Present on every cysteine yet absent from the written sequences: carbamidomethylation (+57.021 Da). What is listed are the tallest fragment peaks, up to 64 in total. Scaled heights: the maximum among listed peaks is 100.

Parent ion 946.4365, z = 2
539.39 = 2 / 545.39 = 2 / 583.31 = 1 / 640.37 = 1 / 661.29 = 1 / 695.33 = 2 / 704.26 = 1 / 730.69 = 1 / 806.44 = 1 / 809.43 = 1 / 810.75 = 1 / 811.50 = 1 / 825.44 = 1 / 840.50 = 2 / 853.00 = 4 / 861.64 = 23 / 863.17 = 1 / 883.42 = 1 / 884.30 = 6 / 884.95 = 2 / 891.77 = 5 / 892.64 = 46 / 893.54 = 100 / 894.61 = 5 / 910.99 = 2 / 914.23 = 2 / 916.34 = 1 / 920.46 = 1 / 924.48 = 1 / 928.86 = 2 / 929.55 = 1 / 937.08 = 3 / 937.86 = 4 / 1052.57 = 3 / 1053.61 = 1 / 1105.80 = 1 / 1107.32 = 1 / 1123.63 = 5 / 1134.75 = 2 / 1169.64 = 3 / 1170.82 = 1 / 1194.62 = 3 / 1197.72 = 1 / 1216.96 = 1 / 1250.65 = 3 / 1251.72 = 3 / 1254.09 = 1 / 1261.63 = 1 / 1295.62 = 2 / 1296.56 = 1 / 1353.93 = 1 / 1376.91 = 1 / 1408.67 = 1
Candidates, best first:
1. AVPTDITAANNEGVM(+15.99)CGR | secure
Mods: oxidation on M15
Theoretical neutral mass: 1890.8564 Da
Error: +1.1 ppm
Matched intensity: 16%
Cleavages seen: 6 of 17
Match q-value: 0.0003
Observed mass: 1890.858 Da
Annotation: 861.64: y16 2+, 1123.63: y10, 1169.64: a12, 1194.62: y11, 1052.57: y9, 910.99: y17 2+, 695.33: y6, 1053.61: y9 iso1

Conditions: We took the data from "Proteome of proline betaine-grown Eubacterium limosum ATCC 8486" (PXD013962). The sample was taken from Eubacterium limosum. Experimental condition: strain: ATCC 8486; material: cells; medium: defined medium with 50 mM proline betaine; treatment: growth substrate proline betaine. Peptides were produced with trypsin as the protease. Spectrometer: Orbitrap Fusion. Fragment masses are of low resolution, good to about 0.5 m/z.